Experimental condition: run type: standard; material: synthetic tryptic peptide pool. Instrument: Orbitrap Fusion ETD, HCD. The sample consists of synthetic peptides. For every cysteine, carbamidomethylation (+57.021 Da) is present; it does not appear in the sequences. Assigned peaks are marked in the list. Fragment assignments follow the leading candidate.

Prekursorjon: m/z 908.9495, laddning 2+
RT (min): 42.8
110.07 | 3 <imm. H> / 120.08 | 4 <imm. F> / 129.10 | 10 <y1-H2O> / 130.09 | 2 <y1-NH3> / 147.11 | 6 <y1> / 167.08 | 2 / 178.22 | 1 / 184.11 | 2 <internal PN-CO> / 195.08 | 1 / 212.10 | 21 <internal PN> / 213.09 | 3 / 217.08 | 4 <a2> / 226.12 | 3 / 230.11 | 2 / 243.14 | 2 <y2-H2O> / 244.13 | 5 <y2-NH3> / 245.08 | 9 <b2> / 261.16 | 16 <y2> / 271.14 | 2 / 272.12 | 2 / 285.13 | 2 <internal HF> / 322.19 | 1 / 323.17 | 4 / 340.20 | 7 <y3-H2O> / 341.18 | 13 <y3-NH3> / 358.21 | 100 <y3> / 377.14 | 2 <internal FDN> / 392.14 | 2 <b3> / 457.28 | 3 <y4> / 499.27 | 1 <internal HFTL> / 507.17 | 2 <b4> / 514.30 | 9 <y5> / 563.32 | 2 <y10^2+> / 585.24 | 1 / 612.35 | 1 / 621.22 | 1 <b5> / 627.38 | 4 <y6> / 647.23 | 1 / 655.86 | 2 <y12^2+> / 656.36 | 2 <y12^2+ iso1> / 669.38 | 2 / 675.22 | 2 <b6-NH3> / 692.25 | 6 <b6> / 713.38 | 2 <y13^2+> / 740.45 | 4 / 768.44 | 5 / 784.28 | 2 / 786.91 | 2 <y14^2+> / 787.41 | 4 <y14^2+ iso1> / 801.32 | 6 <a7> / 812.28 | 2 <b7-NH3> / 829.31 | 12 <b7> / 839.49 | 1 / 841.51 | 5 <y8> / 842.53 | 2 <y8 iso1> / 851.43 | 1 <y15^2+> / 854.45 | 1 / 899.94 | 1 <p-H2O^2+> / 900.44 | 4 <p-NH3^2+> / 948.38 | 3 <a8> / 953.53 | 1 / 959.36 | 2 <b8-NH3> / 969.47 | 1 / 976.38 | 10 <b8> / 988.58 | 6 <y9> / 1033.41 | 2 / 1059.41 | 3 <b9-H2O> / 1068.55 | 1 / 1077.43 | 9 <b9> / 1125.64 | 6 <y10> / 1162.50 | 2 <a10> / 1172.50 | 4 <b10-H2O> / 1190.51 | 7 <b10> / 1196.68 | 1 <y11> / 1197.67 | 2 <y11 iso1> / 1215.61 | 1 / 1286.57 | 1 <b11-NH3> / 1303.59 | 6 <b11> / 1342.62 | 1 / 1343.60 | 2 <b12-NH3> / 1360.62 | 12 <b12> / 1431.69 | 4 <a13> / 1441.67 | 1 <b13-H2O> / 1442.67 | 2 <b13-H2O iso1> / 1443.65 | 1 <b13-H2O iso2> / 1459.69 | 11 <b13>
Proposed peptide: DEFDNAHFTLLGVPNK (very strong)
Mods: none | Formula: C82H121N21O26 | Calculated monoisotopic mass: 1815.8792 Da | Precursor error: +2.9 ppm | Explained intensity: 89% | Cleavages seen: 15 of 15 | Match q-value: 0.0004 | Precursor neutral mass: 1815.884 Da | Order taken from the database: none